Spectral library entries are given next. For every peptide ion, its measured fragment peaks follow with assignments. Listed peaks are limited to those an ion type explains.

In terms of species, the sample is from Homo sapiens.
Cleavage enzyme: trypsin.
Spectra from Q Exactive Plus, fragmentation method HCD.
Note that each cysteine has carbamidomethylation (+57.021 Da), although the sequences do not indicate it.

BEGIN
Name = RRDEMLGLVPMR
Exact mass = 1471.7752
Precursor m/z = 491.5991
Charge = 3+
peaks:
102.055 = 2543 "Imm-E"
104.053 = 3283 "Imm-M"
175.119 = 10000 "y_1"
214.622 = 7267 "b_3²⁺"
279.142 = 4432 "b_4²⁺"
344.663 = 1772 "b_5²⁺"
386.185 = 2385 "y_3-NH3"
403.211 = 6229 "y_3"
429.717 = 2937 "b_7²⁺"
486.256 = 4041 "b_8²⁺"
502.281 = 1957 "y_4"
535.792 = 5551 "b_9²⁺"
671.294 = 2118 "b_5-NH3"
672.386 = 4873 "y_6"
841.393 = 1985 "b_7-NH3"
1045.554 = 2068 "y_9"
END
Chance of being right: 99%

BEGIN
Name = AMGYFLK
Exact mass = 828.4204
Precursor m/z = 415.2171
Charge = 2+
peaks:
104.054 = 1372 "Imm-M"
120.081 = 10000 "Imm-F"
129.103 = 4612 "y_1-H2O"
130.086 = 2330 "y_1-NH3"
136.076 = 9738 "Imm-Y"
147.113 = 5554 "y_1"
175.090 = 5968 "a_2"
203.085 = 454 "b_2"
260.197 = 2942 "y_2"
368.160 = 4477 "internal GYF"
407.264 = 825 "y_3"
627.352 = 5955 "y_5"
758.393 = 731 "y_6"
END
Chance of being right: 98%